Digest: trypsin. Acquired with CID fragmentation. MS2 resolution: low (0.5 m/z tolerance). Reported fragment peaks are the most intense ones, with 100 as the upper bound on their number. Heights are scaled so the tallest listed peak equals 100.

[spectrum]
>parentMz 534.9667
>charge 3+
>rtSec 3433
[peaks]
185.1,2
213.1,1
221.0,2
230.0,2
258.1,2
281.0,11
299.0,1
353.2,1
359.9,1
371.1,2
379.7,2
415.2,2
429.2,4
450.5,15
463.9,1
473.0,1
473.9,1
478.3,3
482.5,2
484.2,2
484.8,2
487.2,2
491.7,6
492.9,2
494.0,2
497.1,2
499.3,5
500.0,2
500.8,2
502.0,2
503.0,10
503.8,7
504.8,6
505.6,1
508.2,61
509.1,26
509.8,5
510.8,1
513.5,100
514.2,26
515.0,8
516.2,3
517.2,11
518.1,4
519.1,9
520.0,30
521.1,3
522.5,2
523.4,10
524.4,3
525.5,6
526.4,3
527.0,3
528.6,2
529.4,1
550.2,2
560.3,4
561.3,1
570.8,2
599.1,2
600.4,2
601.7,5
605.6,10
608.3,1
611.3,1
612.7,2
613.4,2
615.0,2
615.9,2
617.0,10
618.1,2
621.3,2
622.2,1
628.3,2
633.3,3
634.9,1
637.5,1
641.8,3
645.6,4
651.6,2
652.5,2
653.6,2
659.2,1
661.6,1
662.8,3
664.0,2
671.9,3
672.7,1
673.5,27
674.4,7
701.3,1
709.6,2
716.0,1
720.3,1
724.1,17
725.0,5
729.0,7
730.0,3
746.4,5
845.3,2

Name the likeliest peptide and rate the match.
  (cam)-VTLLHHVLEEVEK: probable

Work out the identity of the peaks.
560.3 y9 2+, 615.0 b10 2+, 617.0 y10 2+, 621.3 b5, 633.3 y5, 673.5 y11 2+, 724.1 y12 2+, 729.0 b12 2+, 746.4 y6

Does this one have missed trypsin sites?
Zero.

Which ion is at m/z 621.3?
mz=621.3; ion=b5; description=the first 5 residues (VTLLH), charge 1+

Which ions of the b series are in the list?
b5, b10 and b12.